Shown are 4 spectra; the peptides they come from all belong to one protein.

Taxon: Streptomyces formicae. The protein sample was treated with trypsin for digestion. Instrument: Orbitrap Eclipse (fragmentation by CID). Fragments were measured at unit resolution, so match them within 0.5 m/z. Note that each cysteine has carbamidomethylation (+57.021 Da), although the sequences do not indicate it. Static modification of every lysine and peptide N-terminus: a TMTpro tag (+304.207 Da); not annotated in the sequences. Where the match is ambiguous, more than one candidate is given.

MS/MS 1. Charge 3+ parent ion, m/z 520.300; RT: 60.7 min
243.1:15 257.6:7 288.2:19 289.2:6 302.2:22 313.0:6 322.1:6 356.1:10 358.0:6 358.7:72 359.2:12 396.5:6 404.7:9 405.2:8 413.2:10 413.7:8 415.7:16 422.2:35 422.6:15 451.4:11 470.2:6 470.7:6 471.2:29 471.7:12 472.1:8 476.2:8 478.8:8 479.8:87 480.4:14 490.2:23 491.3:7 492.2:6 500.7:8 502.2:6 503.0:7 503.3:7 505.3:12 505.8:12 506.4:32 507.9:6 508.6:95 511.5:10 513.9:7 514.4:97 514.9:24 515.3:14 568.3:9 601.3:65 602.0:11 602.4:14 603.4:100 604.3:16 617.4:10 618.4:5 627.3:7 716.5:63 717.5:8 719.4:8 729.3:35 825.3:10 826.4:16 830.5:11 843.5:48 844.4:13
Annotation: 603.4 = b3; 479.8 = b6 2+; 601.3 = y5; 716.5 = b4; 843.5 = y7; 422.2 = y7 2+; 729.3 = y6; 490.2 = b2; 288.2 = y2; 415.7 = b5 2+; 826.4 = y7-NH3; 604.3 = b3 iso1; 844.4 = y7 iso1; 830.5 = b5; 717.5 = b4 iso1; 478.8 = y8 2+; 257.6 = y4 2+; 491.3 = b2 iso1
ID: GQLLNQSPELR
Assignment confidence: high

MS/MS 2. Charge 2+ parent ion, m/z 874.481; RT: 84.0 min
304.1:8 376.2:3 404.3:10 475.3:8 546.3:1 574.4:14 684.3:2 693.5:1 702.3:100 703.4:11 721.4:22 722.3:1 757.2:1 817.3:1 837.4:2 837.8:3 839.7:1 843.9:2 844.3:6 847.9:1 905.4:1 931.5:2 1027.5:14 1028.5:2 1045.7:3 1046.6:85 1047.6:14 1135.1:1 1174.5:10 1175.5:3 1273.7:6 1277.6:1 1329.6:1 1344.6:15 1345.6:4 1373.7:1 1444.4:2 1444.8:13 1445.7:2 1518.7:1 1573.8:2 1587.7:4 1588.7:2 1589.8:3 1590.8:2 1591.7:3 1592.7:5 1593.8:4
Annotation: 702.3 = y6; 1046.6 = b7; 721.4 = b4; 1344.6 = y12; 1027.5 = y9; 574.4 = b3; 1047.6 = b7 iso1; 1444.8 = b11; 1174.5 = y10; 404.3 = b1; 475.3 = b2; 304.1 = y2; 1273.7 = y11; 1345.6 = y12 iso1; 376.2 = a1; 1175.5 = y10 iso1; 931.5 = b6; 684.3 = y6-H2O; 1573.8 = b12; 1445.7 = b11 iso1; 546.3 = a3; 722.3 = b4 iso1
ID: VAVFPLDPSVDER
Assignment confidence: high

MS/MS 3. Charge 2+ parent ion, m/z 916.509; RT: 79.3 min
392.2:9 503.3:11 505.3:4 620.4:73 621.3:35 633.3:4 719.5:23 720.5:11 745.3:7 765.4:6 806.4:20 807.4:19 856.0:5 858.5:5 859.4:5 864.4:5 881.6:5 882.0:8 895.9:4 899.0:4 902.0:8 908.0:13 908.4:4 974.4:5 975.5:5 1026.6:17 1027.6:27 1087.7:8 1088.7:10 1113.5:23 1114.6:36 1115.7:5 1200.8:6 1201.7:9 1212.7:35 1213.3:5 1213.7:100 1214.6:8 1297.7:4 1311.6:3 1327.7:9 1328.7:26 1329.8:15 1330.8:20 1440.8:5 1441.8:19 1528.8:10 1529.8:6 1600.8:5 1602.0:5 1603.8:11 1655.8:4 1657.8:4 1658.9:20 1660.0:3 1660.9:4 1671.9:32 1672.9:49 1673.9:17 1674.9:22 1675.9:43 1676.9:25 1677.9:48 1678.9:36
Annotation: 620.4 = b3; 621.3 = b3 iso1; 1212.7 = y11; 1113.5 = y10; 719.5 = b4; 806.4 = b5; 1026.6 = y9; 503.3 = y4; 720.5 = b4 iso1; 1528.8 = b12; 392.2 = b1; 1327.7 = y12; 1087.7 = b8; 745.3 = y6; 1200.8 = b9; 1529.8 = b12 iso1; 858.5 = y7; 974.4 = b7; 1657.8 = b13; 505.3 = b2
ID: SLDVSPALLEQAER
Assignment confidence: high

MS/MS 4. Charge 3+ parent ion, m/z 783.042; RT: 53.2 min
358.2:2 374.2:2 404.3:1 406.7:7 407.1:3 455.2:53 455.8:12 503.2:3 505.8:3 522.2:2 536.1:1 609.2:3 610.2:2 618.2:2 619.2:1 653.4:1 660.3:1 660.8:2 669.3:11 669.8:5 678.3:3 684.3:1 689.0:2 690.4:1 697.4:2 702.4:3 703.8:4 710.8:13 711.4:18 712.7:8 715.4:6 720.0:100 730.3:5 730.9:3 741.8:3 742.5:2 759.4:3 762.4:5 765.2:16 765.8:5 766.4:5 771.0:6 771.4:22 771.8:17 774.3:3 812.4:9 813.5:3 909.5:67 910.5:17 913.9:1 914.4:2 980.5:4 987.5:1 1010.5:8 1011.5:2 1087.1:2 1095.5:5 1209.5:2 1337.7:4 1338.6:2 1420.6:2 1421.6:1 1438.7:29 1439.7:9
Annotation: 720.0 = y13 2+ or b11 2+; 909.5 = y8 or b6; 455.2 = y8 2+ or b6 2+; 1438.7 = y13 or b11; 710.8 = b11-H2O 2+ or y13-H2O 2+; 669.3 = b10 2+; 812.4 = y7; 1010.5 = y9; 406.7 = y7 2+; 715.4 = y6; 762.4 = b5; 1095.5 = b8; 1337.7 = b10; 980.5 = b7; 503.2 = y4; 759.4 = b12-H2O 2+; 813.5 = y7 iso1; 505.8 = y9 2+; 618.2 = y5; 1209.5 = b9; 1338.6 = b10 iso1; 1011.5 = y9 iso1; 404.3 = b1
ID: VDGGEFADNQTPPPDEQAR
Assignment confidence: high

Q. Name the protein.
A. Uncharacterized protein (KY5_5506, A0A291QGB0).

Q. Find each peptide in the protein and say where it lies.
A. SLDVSPALLEQAER (2-15), VDGGEFADNQTPPPDEQAR (47-65), VAVFPLDPSVDER (97-109), GQLLNQSPELR (118-128).

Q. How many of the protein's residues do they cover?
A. 57 of 130 residues; coverage 44%.